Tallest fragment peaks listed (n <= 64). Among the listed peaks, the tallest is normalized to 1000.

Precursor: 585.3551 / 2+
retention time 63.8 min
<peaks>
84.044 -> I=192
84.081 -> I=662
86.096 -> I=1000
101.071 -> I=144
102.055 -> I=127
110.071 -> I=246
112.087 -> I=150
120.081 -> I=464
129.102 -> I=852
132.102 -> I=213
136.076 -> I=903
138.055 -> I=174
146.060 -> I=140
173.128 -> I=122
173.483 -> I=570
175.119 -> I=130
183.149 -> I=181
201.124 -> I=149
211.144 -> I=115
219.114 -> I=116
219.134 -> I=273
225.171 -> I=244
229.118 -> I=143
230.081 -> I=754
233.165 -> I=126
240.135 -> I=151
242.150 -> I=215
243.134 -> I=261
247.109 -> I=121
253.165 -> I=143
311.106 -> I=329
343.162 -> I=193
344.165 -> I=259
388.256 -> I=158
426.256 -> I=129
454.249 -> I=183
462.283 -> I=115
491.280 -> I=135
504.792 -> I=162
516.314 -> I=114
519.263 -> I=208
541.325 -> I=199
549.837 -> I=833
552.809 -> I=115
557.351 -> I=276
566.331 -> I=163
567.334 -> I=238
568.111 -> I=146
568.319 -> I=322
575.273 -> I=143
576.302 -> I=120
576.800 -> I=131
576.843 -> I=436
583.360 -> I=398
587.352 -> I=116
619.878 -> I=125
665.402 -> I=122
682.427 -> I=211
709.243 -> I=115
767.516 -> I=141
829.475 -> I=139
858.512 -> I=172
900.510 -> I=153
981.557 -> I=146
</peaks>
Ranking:
- RLALEVLERA (confidence 0.90)
Modifications: none
Chemical formula: C51H92N16O15
Theoretical neutral mass: 1168.6928 Da
Precursor mass error: +2.4 ppm
Matched intensity: 21%
Backbone bonds with an ion: 4 of 9
Protein match: A-kinase-interacting protein 1 (AKIP1, Q9NQ31)
Species: Homo sapiens
Stretches of unproven order: R1-L2, L4-E5, L7-A10
Peak assignments: {"y5": 587.352, "y7": 829.475, "y8": 900.510, "b5": 583.360, "b6": 682.427, "b2-NH3": 253.165, "b5-NH3": 566.331, "b6-NH3": 665.402, "p-NH3²⁺": 576.843, "imm(E-H2O)": 84.044, "imm(L/I)": 86.096, "imm(E)": 102.055, "imm(R-NH3)": 112.087}

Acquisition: Taxonomy: Homo sapiens. Sample details: run type: fraction series; strain: SK-N-MC expressing HLA-A*02:01; material: cells; health: Ewing sarcoma; treatment: interferon gamma; dose: 100 IU/mL; time: 24 h; extract: HLA class I peptides (bb7.2 immunoprecipitation); fraction: 4. The peptides were not produced by a protease digestion step. Setup: Orbitrap Fusion, HCD.